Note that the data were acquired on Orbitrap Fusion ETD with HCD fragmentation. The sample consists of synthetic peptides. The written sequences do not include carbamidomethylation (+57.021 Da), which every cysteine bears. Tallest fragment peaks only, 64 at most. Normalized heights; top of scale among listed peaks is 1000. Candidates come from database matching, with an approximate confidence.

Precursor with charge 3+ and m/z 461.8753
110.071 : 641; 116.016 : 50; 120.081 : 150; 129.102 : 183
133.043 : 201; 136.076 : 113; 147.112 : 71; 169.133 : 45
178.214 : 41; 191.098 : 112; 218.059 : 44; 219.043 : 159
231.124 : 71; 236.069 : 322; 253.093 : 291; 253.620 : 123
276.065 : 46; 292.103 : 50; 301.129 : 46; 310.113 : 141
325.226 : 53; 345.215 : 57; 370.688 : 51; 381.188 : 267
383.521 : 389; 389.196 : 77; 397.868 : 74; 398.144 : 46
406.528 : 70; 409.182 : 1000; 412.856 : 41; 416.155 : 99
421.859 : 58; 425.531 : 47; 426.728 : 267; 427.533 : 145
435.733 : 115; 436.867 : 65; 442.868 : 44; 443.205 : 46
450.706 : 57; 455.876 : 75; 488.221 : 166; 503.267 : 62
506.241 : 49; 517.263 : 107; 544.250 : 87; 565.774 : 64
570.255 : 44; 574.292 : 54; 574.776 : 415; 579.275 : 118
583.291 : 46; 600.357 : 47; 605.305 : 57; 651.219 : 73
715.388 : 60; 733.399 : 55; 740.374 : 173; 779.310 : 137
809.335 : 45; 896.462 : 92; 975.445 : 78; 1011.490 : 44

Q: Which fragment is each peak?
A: 409.18 = b4, 110.07 = imm H, 574.78 = b10 2+, 236.07 = y2, 253.09 = b2, 426.73 = b8-H2O 2+, 381.19 = a4, 133.04 = imm C(cam), 740.37 = PVKHYD internal, 488.22 = y8 2+, 310.11 = b3, 779.31 = y6, 253.62 = b5 2+, 435.73 = b8 2+, 136.08 = imm Y, 517.26 = b9 2+, 416.16 = HYD internal, 544.25 = KHYD internal, 975.45 = y8, 455.88 = precursor-H2O 3+, 651.22 = y5, 565.77 = b10-H2O 2+, 715.39 = b7-H2O, 605.31 = b6, 733.40 = b7, 325.23 = PVK internal, 292.10 = b3-H2O, 506.24 = b5, 276.07 = DC internal, 301.13 = HY internal, 218.06 = y2-H2O

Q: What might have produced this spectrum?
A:
  HDGVPVKHYDCG (near certain)

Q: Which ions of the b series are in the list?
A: b2, b3, b4, b5, b6, b7, b8, b9 and b10.